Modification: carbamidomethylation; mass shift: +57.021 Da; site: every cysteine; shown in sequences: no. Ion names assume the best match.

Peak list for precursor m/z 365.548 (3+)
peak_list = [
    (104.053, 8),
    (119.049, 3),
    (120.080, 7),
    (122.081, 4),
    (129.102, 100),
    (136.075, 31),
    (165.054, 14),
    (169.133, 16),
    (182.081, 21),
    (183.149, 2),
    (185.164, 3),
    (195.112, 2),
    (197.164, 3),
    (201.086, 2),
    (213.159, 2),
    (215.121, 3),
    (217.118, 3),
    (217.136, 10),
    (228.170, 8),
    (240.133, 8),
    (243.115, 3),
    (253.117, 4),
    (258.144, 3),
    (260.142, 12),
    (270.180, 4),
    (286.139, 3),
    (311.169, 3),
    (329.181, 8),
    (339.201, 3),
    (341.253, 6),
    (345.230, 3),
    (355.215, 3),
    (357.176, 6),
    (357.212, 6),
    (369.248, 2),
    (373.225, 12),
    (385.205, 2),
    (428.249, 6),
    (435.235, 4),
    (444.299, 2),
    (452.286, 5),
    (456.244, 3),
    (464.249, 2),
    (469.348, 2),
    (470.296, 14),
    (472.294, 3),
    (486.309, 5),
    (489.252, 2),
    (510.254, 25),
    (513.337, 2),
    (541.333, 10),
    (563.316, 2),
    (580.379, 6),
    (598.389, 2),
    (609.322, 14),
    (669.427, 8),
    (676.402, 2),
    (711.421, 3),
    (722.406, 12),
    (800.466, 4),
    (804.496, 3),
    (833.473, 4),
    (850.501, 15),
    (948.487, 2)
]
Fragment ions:
182.081	y1 +Y
253.117	y2 +A
510.254	y4 +KE
609.322	y5 +V
722.406	y6 +I
850.501	y7 +K
373.225	b3 +LMK
486.309	b4 +I
833.473	y7-NH3
355.215	b3-H2O
217.136	a2
345.230	a3
311.169	int. KEA-H2O
329.181	int. KEA
339.201	int. VKE-H2O
341.253	int. KIV
357.212	int. VKE
428.249	int. VKEA
469.348	int. KIVK
470.296	int. IVKE
472.294	int. MKIV
104.053	Imm-M
136.075	Imm-Y
Candidate: LMKIVKEAY
Match probability: 95%
Alternative assignments: none found
Share of listed intensity explained: 44%; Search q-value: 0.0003; From protein: Thymocyte nuclear protein 1 (THYN1, Q9P016); Residues whose order the peaks leave open: L1-M2, K6-E7

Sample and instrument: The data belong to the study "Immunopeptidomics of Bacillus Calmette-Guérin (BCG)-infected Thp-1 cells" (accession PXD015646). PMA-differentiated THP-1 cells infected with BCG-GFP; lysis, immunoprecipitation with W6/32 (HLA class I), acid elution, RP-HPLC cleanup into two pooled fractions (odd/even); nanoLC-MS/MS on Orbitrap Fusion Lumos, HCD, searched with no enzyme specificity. Conditions of this sample: organism: Homo sapiens infected with Mycobacterium bovis BCG; strain: THP-1; material: macrophage-like cells (PMA-differentiated); treatment: infection with BCG-GFP; extract: HLA class I-bound peptides (W6/32 immunoprecipitation); fraction: pooled odd HPLC fractions. These peptides were analyzed without prior protease digestion. Acquisition instrument: Orbitrap Fusion Lumos.